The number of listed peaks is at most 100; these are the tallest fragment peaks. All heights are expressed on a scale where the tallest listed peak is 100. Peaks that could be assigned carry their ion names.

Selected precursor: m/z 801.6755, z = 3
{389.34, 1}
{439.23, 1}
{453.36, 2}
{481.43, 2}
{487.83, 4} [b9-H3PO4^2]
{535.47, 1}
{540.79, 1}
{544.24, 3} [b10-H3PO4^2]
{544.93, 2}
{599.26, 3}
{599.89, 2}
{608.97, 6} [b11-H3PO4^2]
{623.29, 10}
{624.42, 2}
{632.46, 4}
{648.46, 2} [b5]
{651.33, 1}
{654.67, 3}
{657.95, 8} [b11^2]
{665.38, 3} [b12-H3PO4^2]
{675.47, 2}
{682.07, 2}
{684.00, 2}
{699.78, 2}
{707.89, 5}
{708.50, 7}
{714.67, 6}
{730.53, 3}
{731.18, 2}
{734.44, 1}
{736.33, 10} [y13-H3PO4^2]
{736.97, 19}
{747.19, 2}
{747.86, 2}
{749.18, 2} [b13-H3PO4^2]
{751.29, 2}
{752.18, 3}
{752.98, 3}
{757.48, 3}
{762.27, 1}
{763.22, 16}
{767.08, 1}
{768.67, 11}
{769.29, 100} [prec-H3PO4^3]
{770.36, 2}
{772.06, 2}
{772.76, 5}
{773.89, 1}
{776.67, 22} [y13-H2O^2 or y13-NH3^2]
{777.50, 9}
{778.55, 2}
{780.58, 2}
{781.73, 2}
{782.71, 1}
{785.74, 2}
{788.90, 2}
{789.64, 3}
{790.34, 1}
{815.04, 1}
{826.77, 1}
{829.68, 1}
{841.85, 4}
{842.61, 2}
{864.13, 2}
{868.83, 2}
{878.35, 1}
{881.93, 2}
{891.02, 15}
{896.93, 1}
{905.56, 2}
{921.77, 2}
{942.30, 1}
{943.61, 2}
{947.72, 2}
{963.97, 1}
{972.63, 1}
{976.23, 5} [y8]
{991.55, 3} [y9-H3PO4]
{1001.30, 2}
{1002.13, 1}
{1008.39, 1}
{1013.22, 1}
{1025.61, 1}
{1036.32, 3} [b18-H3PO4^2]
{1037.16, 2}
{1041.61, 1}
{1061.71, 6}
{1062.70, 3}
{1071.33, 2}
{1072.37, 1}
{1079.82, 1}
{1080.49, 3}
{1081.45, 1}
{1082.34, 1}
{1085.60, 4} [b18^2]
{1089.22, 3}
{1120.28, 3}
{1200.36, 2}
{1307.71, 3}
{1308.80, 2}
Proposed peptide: RQLHIEGAS(+79.97)LELS(+79.97)DDDTESK
Match probability: 70%
Could also be: RQLHIEGAS(+79.97)LELSDDDT(+79.97)ESK (confidence 20%); RQLHIEGAS(+79.97)LELSDDDTES(+79.97)K (confidence 5%)
Localization is not certain.
Protein match: Myosin-10 (Myh10, Q61879); Observed mass: 2402.005 Da

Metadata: Taxonomy: Mus musculus. Conditions of this sample: material: secondary neurospheres (neural stem cells). Protein digestion was performed with trypsin. Spectra were acquired on LTQ Orbitrap. Fragment masses are of low resolution, good to about 0.5 m/z.